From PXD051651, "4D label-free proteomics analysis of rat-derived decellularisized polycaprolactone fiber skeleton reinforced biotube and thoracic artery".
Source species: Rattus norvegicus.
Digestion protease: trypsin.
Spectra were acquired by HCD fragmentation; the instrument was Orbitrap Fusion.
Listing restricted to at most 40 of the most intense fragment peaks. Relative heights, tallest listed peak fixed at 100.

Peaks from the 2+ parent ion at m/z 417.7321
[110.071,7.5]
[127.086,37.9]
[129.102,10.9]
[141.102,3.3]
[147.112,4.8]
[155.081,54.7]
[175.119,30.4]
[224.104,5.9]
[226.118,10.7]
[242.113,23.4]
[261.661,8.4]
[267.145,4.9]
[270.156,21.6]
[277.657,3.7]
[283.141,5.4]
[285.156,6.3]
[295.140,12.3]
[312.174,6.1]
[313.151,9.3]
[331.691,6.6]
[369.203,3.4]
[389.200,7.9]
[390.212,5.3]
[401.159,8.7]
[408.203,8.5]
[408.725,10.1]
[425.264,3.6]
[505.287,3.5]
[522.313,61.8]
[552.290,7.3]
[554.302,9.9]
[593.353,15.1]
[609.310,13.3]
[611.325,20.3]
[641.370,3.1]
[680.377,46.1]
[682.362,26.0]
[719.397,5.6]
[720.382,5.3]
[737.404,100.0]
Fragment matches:
175.119 y(1) +R
312.174 y(2) +H
425.264 y(3) +L
522.313 y(4) +P
261.661 y(4)++
593.353 y(5) +A
680.377 y(6) +S
737.404 y(7) +G
369.203 y(7)++
155.081 b(2) +PG
242.113 b(3) +S
313.151 b(4) +A
331.691 y(6)-H2O++
719.397 y(7)-H2O
720.382 y(7)-NH3
224.104 b(3)-H2O
295.140 b(4)-H2O
127.086 a(2)
285.156 a(4)
408.725 parent-H2O++
110.071 imm H
Proposed peptide: PGSAPLHR
Estimated confidence: 99%
Mods: none | Chemical formula: C36H59N13O10 | Theoretical neutral mass: 833.4508 Da | Bond coverage: 7 of 7 | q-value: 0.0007 | Measured neutral mass: 833.450 Da | Residues the ladder does not order: none